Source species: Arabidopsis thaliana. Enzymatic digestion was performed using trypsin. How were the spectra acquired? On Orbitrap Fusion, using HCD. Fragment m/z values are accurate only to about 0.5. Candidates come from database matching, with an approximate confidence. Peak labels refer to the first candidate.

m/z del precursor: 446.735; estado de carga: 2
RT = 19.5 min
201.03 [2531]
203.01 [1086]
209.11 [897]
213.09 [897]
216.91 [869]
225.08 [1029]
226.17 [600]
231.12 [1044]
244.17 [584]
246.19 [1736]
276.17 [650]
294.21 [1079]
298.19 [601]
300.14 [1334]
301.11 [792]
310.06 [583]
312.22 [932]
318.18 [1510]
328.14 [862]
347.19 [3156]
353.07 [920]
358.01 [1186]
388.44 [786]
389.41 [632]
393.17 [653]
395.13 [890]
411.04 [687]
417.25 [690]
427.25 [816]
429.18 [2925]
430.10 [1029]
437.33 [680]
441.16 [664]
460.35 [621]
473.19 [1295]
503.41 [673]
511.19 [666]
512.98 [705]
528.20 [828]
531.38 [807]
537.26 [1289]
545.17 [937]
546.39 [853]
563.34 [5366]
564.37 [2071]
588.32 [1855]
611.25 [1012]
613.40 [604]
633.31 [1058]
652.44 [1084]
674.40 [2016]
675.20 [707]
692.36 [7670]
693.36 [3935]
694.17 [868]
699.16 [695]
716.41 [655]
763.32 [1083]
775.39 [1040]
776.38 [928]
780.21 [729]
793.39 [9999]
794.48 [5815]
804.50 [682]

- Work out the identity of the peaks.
  y2 +VK	246.19
y3 +T	347.19
y5 +SE	563.34
y6 +E	692.36
y7 +T	793.39
b2 +VT	201.03
b4 +ES	417.25
y7-H2O	775.39
b3-H2O	312.22
b5-H2O	528.20
y5 iso1	564.37
y6 iso1	693.36
y7 iso1	794.48

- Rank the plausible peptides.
  #1 VTESETVK | almost certain, 99%

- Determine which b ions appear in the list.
  b2 and b4.